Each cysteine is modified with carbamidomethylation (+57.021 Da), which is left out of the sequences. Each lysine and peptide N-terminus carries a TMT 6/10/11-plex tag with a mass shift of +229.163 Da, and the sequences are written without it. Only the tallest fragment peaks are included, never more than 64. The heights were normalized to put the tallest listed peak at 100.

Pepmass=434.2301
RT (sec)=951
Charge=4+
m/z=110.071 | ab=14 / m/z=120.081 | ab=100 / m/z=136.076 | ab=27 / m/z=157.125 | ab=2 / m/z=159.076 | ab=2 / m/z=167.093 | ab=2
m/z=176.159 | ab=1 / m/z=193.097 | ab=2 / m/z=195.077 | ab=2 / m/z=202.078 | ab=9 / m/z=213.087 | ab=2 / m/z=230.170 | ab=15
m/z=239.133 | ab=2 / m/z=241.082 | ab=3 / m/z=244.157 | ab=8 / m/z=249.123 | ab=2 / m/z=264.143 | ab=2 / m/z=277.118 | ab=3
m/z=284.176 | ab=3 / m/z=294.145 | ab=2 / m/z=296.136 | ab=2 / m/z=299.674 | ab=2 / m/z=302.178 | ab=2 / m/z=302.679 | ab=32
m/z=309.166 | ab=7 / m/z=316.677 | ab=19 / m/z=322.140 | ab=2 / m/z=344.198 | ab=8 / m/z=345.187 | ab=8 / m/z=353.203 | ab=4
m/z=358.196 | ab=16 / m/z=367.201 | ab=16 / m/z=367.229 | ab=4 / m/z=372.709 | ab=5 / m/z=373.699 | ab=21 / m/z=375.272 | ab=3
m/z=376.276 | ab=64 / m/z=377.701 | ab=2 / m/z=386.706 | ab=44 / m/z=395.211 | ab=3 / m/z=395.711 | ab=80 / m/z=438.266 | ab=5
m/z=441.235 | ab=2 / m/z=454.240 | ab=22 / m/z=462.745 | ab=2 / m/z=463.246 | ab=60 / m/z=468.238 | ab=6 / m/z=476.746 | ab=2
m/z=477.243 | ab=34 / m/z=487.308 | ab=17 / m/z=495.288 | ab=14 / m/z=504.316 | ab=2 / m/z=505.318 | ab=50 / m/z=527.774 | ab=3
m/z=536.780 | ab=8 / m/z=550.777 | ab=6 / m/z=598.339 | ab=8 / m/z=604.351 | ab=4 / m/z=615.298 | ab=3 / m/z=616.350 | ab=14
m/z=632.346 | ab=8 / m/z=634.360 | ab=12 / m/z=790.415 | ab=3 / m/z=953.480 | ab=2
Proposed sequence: HAGHTGYFEEK, probability 0.99
Modifications: only the fixed ones
Precursor mass error: -1.5 ppm
Intensity explained: 72%
Measured neutral mass: 1732.891 Da
Peak labels:
imm H: 110.07
imm F: 120.08
imm Y: 136.08
int TG: 159.08
whole tag: 230.17
y2-H2O²⁺: 244.16
int FE-CO: 249.12
b6³⁺: 264.14
int FE: 277.12
int GHT: 296.14
b4²⁺: 316.68
int TGY: 322.14
b5-H2O²⁺: 358.20
b5²⁺: 367.20
b1: 367.23
y1: 376.28
b6-H2O²⁺: 386.71
b6²⁺: 395.71
b2: 438.27
b7-H2O²⁺: 468.24
b7²⁺: 477.24
y2-H2O: 487.31
b3: 495.29
y2: 505.32
b8²⁺: 550.78
a4: 604.35
b9²⁺: 615.30
y3-H2O: 616.35
b4: 632.35
y3: 634.36
b6: 790.42
b7: 953.48

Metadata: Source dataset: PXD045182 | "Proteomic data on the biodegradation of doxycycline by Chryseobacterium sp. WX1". Species: Chryseobacterium sp. P567. Experimental condition: strain: WX1; material: cells; time: 24 h; medium: doxycycline degradation medium. Enzymatic digestion was performed using trypsin. Run on Orbitrap Exploris 480, fragmented with HCD.